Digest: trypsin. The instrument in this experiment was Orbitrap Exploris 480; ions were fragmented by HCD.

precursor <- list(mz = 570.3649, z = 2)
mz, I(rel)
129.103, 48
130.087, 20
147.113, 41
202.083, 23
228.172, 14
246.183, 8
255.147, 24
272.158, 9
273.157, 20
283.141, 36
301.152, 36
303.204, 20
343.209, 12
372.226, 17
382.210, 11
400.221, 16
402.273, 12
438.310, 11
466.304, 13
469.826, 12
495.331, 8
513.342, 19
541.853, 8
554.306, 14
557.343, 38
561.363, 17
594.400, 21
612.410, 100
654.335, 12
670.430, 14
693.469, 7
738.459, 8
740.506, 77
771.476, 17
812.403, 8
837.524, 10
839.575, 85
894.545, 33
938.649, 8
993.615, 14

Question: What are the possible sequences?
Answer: GGSVVKPLVGVK, 99%

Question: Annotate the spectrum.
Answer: 129.103 -> y1-H2O+; 130.087 -> y1-NH3+; 147.113 -> y1+; 202.083 -> b3+; 228.172 -> y2-H2O+; 246.183 -> y2+; 273.157 -> a4+; 283.141 -> b4-H2O+; 301.152 -> b4+; 303.204 -> y3+; 372.226 -> a5+; 382.210 -> b5-H2O+; 400.221 -> b5+; 402.273 -> y4+; 438.310 -> int. VKPL; 466.304 -> int. PLVGV; 469.826 -> y9++; 513.342 -> y10++; 541.853 -> y11++; 561.363 -> parent-H2O++; 612.410 -> y6+; 738.459 -> b8+; 740.506 -> y7+; 837.524 -> b9+; 839.575 -> y8+; 894.545 -> b10+; 938.649 -> y9+; 993.615 -> b11+

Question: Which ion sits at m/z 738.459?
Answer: Assignment for m/z 738.459: b8+, i.e. the first 8 residues (GGSVVKPL), charge 1+.

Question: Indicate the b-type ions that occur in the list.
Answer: b3, b4, b5, b8, b9, b10 and b11.

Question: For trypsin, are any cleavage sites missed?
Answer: None.